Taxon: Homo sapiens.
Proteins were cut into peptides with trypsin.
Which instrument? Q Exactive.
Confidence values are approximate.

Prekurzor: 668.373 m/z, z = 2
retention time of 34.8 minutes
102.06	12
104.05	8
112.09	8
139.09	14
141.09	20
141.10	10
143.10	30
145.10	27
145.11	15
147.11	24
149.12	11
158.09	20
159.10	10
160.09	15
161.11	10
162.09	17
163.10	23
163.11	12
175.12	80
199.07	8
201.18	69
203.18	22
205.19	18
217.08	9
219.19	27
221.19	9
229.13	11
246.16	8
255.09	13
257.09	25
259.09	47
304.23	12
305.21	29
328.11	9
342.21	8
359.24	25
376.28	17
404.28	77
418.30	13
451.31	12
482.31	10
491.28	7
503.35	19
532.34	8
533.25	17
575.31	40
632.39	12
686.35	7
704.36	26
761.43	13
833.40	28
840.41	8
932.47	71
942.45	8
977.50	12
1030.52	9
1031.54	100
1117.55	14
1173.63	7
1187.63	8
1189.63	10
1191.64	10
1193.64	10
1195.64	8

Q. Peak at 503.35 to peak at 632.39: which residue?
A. Gap of 129.04 observed, consistent with residue mass 129.04 for glutamate (E).

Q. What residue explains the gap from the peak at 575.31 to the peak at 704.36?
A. The difference is 129.05, which corresponds to glutamate (E), residue mass 129.04.

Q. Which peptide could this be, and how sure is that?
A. [iTRAQ8plex]-VVEESELAR (high)

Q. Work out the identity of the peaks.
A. y1 175.12 | b1 404.28 | y8 932.47 | y5 575.31 | y7 833.40 | y6 704.36 | y3 359.24 | y1-NH3 158.09 | b2 503.35 | a1 376.28 | b4 761.43 | Imm-E 102.06 | b6 977.50 | b3 632.39 | y2-NH3 229.13 | Imm-R-NH3 112.09 | y2 246.16 | y3-NH3 342.21 | y6-H2O 686.35

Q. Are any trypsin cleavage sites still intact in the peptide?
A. None present.

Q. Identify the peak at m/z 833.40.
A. The peak at m/z 833.40 belongs to y7, i.e. the last 7 residues (EESELAR), charge 1+.